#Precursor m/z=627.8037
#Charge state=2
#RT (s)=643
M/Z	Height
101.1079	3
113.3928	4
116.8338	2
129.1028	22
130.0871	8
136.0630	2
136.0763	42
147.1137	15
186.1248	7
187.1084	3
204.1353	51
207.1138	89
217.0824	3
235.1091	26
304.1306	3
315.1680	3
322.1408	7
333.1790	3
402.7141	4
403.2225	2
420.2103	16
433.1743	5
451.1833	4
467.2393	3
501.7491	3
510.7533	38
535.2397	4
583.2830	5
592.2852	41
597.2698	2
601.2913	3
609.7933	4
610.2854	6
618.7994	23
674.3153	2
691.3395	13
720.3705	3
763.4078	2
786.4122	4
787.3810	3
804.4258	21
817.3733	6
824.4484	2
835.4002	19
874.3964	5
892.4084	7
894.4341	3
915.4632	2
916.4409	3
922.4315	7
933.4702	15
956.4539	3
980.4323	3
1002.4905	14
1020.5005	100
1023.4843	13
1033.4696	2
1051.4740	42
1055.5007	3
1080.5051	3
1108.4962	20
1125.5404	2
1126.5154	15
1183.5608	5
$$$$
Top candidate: AYSEIRDSEGK (confidence 99%)
PTMs: none | Molecular formula: C52H83N15O21 | Calculated mass: 1253.5888 Da | Protein: DNA-directed RNA polymerase subunit beta (rpoB, A0A4P6HLU9) | Residues: 250-260 | Order taken from the database: none
Peaks accounted for: 101.1079 = imm K, 129.1028 = y1-H2O, 130.0871 = y1-NH3, 136.0763 = imm Y, 147.1137 = y1, 186.1248 = y2-H2O, 187.1084 = y2-NH3, 204.1353 = y2, 207.1138 = a2, 217.0824 = internal-SE, 235.1091 = b2, 304.1306 = b3-H2O, 315.1680 = y3-H2O, 322.1408 = b3, 333.1790 = y3, 402.7141 = y7++, 420.2103 = y4, 433.1743 = b4-H2O, 451.1833 = b4, 467.2393 = y8++, 501.7491 = y9-H2O++, 510.7533 = y9++, 535.2397 = y5, 583.2830 = y10-H2O++, 592.2852 = y10++, 618.7994 = p-H2O++, 674.3153 = y6-NH3, 691.3395 = y6, 720.3705 = b6, 786.4122 = y7-H2O, 804.4258 = y7, 835.4002 = b7, 894.4341 = a8, 915.4632 = y8-H2O, 916.4409 = y8-NH3, 922.4315 = b8, 933.4702 = y8, 1002.4905 = y9-H2O, 1020.5005 = y9, 1023.4843 = a9, 1033.4696 = b9-H2O, 1051.4740 = b9, 1080.5051 = a10, 1108.4962 = b10, 1183.5608 = y10

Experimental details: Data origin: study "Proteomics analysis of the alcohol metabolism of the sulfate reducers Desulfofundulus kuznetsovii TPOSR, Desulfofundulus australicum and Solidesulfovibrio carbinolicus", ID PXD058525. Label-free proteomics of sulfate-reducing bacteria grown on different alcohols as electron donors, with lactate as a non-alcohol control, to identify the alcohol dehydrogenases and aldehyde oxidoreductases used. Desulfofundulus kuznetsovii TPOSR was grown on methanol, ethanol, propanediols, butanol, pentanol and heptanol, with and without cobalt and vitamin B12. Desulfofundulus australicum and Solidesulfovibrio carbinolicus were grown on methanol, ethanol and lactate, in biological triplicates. Recorded for this sample: material: cells; genotype: wild type; treatment: electron donor: methanol; dose: 20 mM; medium: sulfate basal medium with cobalt and vitamin B12; time: mid-exponential phase. The proteins underwent trypsin digestion. Acquisition: HCD on Orbitrap Exploris 480.